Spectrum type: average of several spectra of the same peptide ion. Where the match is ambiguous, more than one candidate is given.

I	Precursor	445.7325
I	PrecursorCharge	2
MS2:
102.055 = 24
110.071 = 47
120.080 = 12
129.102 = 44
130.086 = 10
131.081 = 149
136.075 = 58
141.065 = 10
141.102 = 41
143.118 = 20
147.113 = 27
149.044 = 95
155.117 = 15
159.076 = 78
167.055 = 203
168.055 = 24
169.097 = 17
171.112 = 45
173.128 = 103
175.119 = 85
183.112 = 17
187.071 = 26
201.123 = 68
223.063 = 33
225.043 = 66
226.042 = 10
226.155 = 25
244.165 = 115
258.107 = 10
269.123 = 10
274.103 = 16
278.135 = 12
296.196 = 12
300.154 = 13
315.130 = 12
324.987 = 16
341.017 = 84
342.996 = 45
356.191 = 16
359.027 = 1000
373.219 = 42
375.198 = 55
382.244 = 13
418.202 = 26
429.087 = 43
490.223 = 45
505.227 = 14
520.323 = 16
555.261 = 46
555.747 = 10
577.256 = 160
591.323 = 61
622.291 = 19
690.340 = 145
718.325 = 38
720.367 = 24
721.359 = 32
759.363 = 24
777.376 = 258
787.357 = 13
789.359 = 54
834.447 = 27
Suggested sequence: LSLSDAER
Assignment confidence: 0.99
Modifications: none
Matched intensity: 26%
Backbone bonds with an ion: 6 of 7
Protein: Carbamate kinase-like protein YqeA (yqeA, Q46807)
Protein's organism: Escherichia coli
Identified fragments:
175.119 → y1 +R
375.198 → y3 +AE
490.223 → y4 +D
577.256 → y5 +S
690.340 → y6 +L
777.376 → y7 +S
201.123 → b2 +LS
759.363 → y7-18
183.112 → b2-18
296.196 → b3-18
173.128 → a2
274.103 → int SDA
102.055 → Imm-E

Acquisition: Species of origin: Escherichia coli. Fragmentation type: HCD.